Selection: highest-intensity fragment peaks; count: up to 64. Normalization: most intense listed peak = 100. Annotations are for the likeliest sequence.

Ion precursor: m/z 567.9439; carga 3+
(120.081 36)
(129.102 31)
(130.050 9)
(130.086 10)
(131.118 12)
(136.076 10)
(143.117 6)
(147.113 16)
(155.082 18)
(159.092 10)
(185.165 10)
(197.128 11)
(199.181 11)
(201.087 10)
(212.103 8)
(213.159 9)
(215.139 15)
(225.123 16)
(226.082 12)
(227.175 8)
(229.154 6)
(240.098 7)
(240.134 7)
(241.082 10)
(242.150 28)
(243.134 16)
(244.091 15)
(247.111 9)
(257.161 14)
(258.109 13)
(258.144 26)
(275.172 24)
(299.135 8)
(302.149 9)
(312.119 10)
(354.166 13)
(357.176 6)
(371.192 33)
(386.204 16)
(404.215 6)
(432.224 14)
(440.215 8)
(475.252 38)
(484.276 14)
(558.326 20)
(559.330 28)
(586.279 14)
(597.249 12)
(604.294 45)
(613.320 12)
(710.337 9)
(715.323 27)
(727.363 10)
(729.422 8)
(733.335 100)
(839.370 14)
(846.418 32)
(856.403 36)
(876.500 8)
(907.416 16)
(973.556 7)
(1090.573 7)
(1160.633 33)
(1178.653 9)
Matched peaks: y1-H2O+ at 129.10; y1-NH3+ at 130.09; y1+ at 147.11; EA internal at 201.09; EL-CO internal at 215.14; b2-NH3+ at 225.12; EN-H2O internal at 226.08; QE-H2O internal at 240.10; b2+ at 242.15; EL internal at 243.13; EN internal at 244.09; y2-H2O+ at 257.16; QE internal at 258.11; y2-NH3+ at 258.14; y2+ at 275.17; b3-NH3+ at 354.17; LEN internal at 357.18; b3+ at 371.19; y3-H2O+ at 386.20; y3+ at 404.22; y4+ at 475.25; b4+ at 484.28; y5-H2O+ at 586.28; y5+ at 604.29; b5+ at 613.32; b6-NH3+ at 710.34; y6-H2O+ at 715.32; b6+ at 727.36; y6+ at 733.34; b7-NH3+ at 839.37; y7+ at 846.42; b7+ at 856.40
Assignment: LQELENELEEAEQK
Confidence in the match: firm, 99%
Competing matches: none found
Modifications: none | Precursor mass error: -0.4 ppm | Share of listed intensity explained: 63% | Cleavages seen: 12 of 13 | Protein's organism: Nematostella vectensis

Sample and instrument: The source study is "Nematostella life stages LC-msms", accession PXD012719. The sample analysed here came from Nematostella vectensis. Enzymatic digestion was performed using trypsin. Spectra from Q Exactive. These are deconvoluted peaks, so an ion of higher charge, the precursor included, can appear at its 1+ m/z.